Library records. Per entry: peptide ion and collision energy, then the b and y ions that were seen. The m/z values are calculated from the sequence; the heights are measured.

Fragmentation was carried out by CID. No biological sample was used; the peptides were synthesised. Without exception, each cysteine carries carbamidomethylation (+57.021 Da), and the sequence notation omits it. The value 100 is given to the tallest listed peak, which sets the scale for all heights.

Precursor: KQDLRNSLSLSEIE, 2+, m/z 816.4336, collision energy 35
[742.907,100] (b13^2+)
[686.365,29] (b12^2+)
[752.386,16] (y13^2+)
[755.416,10] (b6)
[1371.723,10] (b12)
[641.373,9] (b5)
[677.335,8] (y6)
[991.494,6] (y9)
[1242.680,6] (b11)
[688.357,5] (y12^2+)
[578.328,5] (b10^2+)
[1042.564,4] (b9)
[1503.765,4] (y13)
[477.219,4] (y4)
[621.844,4] (b11^2+)
[1155.648,3] (b10)
[261.145,3] (y2)
[485.272,3] (b4)
[590.303,3] (y5)
[955.532,2] (b8)
[390.187,2] (y3)
[574.301,2] (y10^2+)
[372.188,2] (b3)
[842.448,2] (b7)
[1260.679,2] (y11)
[1484.807,2] (b13)
[1147.595,1] (y10)
[1375.706,1] (y12)
[478.270,1] (b8^2+)
[257.161,1] (b2)
[877.451,1] (y8)

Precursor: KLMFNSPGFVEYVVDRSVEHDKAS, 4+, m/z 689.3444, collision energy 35
[817.394,100] (y14^2+)
[817.398,100] (b21^3+)
[752.873,83] (y13^2+)
[671.341,63] (y12^2+)
[621.807,47] (y11^2+)
[866.929,42] (y15^2+)
[1017.500,28] (y18^2+)
[818.423,27] (b7)
[678.669,25] (y18^3+)
[968.974,23] (y17^2+)
[1022.513,21] (b9)
[876.092,16] (y23^3+)
[721.370,14] (b6)
[502.251,13] (y13^3+)
[875.444,13] (b8)
[625.816,12] (b11^2+)
[883.776,12] (b23^3+)
[572.273,11] (y10^2+)
[514.760,11] (y9^2+)
[860.097,10] (b22^3+)
[545.265,10] (y14^3+)
[940.463,10] (y16^2+)
[1118.037,10] (y20^2+)
[557.268,9] (y5)
[707.347,9] (b12^2+)
[707.680,9] (y19^3+)
[1121.581,8] (b10)
[838.397,7] (y22^3+)
[627.311,6] (y16^3+)
[520.295,6] (b4)
[1250.624,6] (b11)
[634.338,6] (b5)
[1191.572,5] (y21^2+)
[646.318,5] (y17^3+)
[373.227,5] (b3)
[985.496,5] (b17^2+)
[657.333,5] (b17^3+)
[941.980,4] (b16^2+)
[561.294,4] (b10^2+)
[511.760,4] (b9^2+)
[1061.016,4] (y19^2+)
[628.322,4] (b16^3+)
[733.370,4] (b19^3+)
[794.717,4] (y21^3+)
[756.881,4] (b13^2+)
[806.416,3] (b14^2+)
[420.209,3] (y4)
[863.929,3] (b15^2+)
[785.379,3] (y7)
[779.056,3] (b20^3+)
[305.182,3] (y3)
[1099.551,3] (b19^2+)
[438.226,2] (b8^2+)
[361.189,2] (b6^2+)
[279.138,2] (y5^2+)
[343.509,2] (y9^3+)
[343.659,2] (y6^2+)
[1035.030,2] (b18^2+)
[447.897,2] (y12^3+)
[1028.512,2] (y9)
[872.411,2] (y8)
[242.186,2] (b2)
[262.464,2] (y7^3+)
[745.694,1] (y20^3+)
[229.442,1] (y6^3+)
[393.193,1] (y7^2+)
[414.874,1] (y11^3+)
[1413.687,1] (b12)
[1143.539,1] (y10)
[291.475,1] (y8^3+)
[1257.092,1] (y22^2+)
[1242.607,1] (y11)
[1726.851,1] (b15)
[1225.594,1] (b21^2+)
[1633.782,1] (y14)
[1504.739,1] (y13)
[1512.755,1] (b13)
[1313.634,1] (y23^2+)
[1341.676,1] (y12)

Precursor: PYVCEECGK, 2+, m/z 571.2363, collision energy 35
[881.349,100] (y7)
[782.281,65] (y6)
[261.123,42] (b2)
[1044.412,19] (y8)
[360.192,15] (b3)
[622.250,13] (y5)
[493.208,10] (y4)
[364.165,9] (y3)
[778.308,7] (b6)
[520.222,6] (b4)
[649.265,5] (b5)
[522.710,4] (y8^2+)
[938.338,3] (b7)
[441.178,2] (y7^2+)
[995.360,1] (b8)
[204.134,1] (y2)
[391.644,1] (y6^2+)

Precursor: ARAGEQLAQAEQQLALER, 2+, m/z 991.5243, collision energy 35
[1125.565,100] (b11)
[857.484,94] (y7)
[1256.659,75] (y11)
[1807.930,68] (b17)
[1057.564,55] (y9)
[1185.622,51] (y10)
[1497.802,45] (y13)
[485.247,45] (b5)
[925.485,39] (b9)
[1369.743,31] (y12)
[797.426,29] (b8)
[1565.803,27] (b15)
[1381.682,26] (b13)
[726.389,24] (b7)
[1494.766,24] (b14)
[1754.903,22] (y16)
[1253.623,22] (b12)
[601.367,21] (y5)
[488.283,20] (y4)
[613.305,16] (b6)
[729.425,15] (y6)
[996.522,13] (b10)
[1678.887,13] (b16)
[691.345,11] (b13^2+)
[417.246,11] (y3)
[956.006,7] (y17^2+)
[747.887,7] (b14^2+)
[1683.866,7] (y15)
[627.315,6] (b12^2+)
[986.527,5] (y8)
[783.405,5] (b15^2+)
[356.204,5] (b4)
[563.286,3] (b11^2+)
[463.246,3] (b9^2+)
[904.469,3] (b17^2+)
[1626.845,3] (y14)
[304.162,3] (y2)
[842.437,2] (y15^2+)
[877.955,2] (y16^2+)
[299.183,2] (b3)
[685.375,1] (y12^2+)
[593.315,1] (y10^2+)
[628.833,1] (y11^2+)
[529.285,1] (y9^2+)

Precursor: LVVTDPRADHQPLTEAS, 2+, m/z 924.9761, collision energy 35
[1232.638,100] (b11)
[872.455,96] (b16^2+)
[1321.650,82] (y12)
[617.314,62] (y6)
[661.328,51] (y12^2+)
[836.936,50] (b15^2+)
[1104.580,25] (b10)
[721.891,24] (b13^2+)
[528.303,18] (b5)
[967.521,17] (b9)
[818.900,14] (y15^2+)
[772.415,12] (b14^2+)
[882.432,11] (y8)
[745.373,8] (y7)
[769.366,8] (y14^2+)
[665.349,5] (b12^2+)
[312.228,5] (b3)
[781.457,4] (b7)
[1442.775,3] (b13)
[718.842,3] (y13^2+)
[852.494,3] (b8)
[413.276,3] (b4)
[868.434,3] (y16^2+)
[1537.724,3] (y14)
[1436.676,3] (y13)
[484.264,2] (b9^2+)
[1636.792,2] (y15)
[997.458,2] (y9)
[407.177,2] (y4)
[1068.496,2] (y10)
[1224.597,1] (y11)
[534.751,1] (y10^2+)
[1329.691,1] (b12)
[520.261,1] (y5)
[625.356,1] (b6)
[1543.823,1] (b14)
[306.130,1] (y3)

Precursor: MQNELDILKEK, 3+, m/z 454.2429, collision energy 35
[551.311,100] (y9^2+)
[615.340,41] (y10^2+)
[315.713,14] (y5^2+)
[517.334,11] (y4)
[260.106,10] (b2)
[731.303,8] (b6)
[494.290,7] (y8^2+)
[404.250,7] (y3)
[429.768,6] (y7^2+)
[745.445,6] (y6)
[503.192,5] (b4)
[630.419,5] (y5)
[373.226,3] (y6^2+)
[858.529,3] (y7)
[276.155,2] (y2)
[259.171,1] (y4^2+)
[374.149,1] (b3)
[844.387,1] (b7)
[147.113,1] (y1)
[957.471,1] (b8)
[987.572,1] (y8)
[1085.566,1] (b9)
[202.629,1] (y3^2+)
[1101.615,1] (y9)

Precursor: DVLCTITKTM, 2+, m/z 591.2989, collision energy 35
[516.773,100] (b9^2+)
[1032.539,79] (b9)
[931.492,75] (b8)
[466.250,52] (b8^2+)
[251.106,43] (y2)
[803.397,30] (b7)
[702.349,24] (b6)
[480.249,20] (y4)
[484.251,18] (y8^2+)
[854.411,18] (y7)
[379.201,15] (y3)
[694.380,13] (y6)
[967.495,9] (y8)
[488.217,9] (b4)
[215.103,8] (b2)
[328.187,7] (b3)
[533.785,2] (y9^2+)
[427.709,2] (y7^2+)
[297.170,1] (y5^2+)
[1066.563,1] (y9)

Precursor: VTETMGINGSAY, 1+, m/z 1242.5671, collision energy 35
[1061.493,100] (b11)
[732.360,36] (b7)
[681.320,33] (y7)
[990.456,29] (b10)
[1042.451,27] (y10)
[913.408,27] (y9)
[903.424,20] (b9)
[846.403,20] (b8)
[812.361,15] (y8)
[624.299,10] (y6)
[511.215,6] (y5)
[619.276,5] (b6)
[562.254,5] (b5)
[1143.499,3] (y11)
[431.214,2] (b4)
[397.172,1] (y4)

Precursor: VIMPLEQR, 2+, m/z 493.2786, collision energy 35
[642.357,100] (y5)
[773.397,76] (y6)
[387.202,72] (y6^2+)
[213.160,39] (b2)
[344.200,25] (b3)
[443.744,8] (y7^2+)
[321.682,8] (y5^2+)
[175.119,5] (y1)
[811.438,5] (b7)
[441.253,5] (b4)
[432.220,5] (y3)
[886.482,4] (y7)
[545.304,4] (y4)
[303.178,2] (y2)
[683.380,2] (b6)
[554.337,2] (b5)
[273.156,1] (y4^2+)

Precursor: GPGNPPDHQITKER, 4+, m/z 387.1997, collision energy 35
[407.551,100] (y10^3+)
[464.572,43] (y12^3+)
[610.823,37] (y10^2+)
[375.200,15] (y9^3+)
[562.296,12] (y9^2+)
[496.923,8] (y13^3+)
[155.081,7] (b2)
[304.507,7] (y7^3+)
[326.146,4] (b4)
[456.257,4] (y7^2+)
[445.565,4] (y11^3+)
[513.770,3] (y8^2+)
[457.893,2] (b13^3+)
[432.257,1] (y3)
[533.304,1] (y4)
[212.103,1] (b3)
[175.119,1] (y1)
[450.702,1] (b9^2+)
[423.199,1] (b5)
[635.278,1] (b7)
[557.767,1] (b11^2+)
[507.244,1] (b10^2+)
[646.388,1] (y5)
[342.849,1] (y8^3+)
[323.698,1] (y5^2+)
[267.156,1] (y4^2+)
[667.844,1] (y11^2+)
[696.355,1] (y12^2+)
[520.251,1] (b6)
[774.447,1] (y6)
[387.727,1] (y6^2+)
[911.506,1] (y7)
[216.134,1] (y5^3+)
[621.815,1] (b12^2+)
[152.584,1] (y2^2+)
[1013.480,1] (b10)

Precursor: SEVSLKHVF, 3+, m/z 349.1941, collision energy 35
[415.250,100] (y7^2+)
[217.082,18] (b2)
[479.771,15] (y8^2+)
[166.086,13] (y1)
[440.748,7] (b8^2+)
[365.716,7] (y6^2+)
[265.155,3] (y2)
[391.214,2] (b7^2+)
[316.150,1] (b3)
[322.200,1] (y5^2+)
[403.182,1] (b4)
[530.309,1] (y4)
[201.610,1] (y3^2+)
[643.393,1] (y5)
[402.214,1] (y3)
[322.684,1] (b6^2+)
[644.361,1] (b6)
[730.425,1] (y6)
[781.420,1] (b7)
[516.266,1] (b5)

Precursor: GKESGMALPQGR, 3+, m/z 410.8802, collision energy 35
[457.252,100] (y4)
[387.694,82] (b8^2+)
[229.130,39] (y4^2+)
[774.381,14] (b8)
[661.297,8] (b7)
[186.124,7] (b2)
[285.672,6] (y5^2+)
[402.198,5] (b4)
[590.260,4] (b6)
[386.710,4] (y7^2+)
[331.152,4] (b7^2+)
[523.258,3] (y10^2+)
[360.199,3] (y3)
[570.336,3] (y5)
[321.190,2] (y6^2+)
[459.220,2] (b5)
[436.221,2] (b9^2+)
[500.250,2] (b10^2+)
[232.140,1] (y2)
[295.634,1] (b6^2+)
[641.373,1] (y6)
[315.166,1] (b3)
[230.114,1] (b5^2+)
[175.119,1] (y1)
[528.761,1] (b11^2+)
[587.306,1] (y11^2+)
[158.087,1] (b3^2+)
[415.221,1] (y8^2+)
[871.434,1] (b9)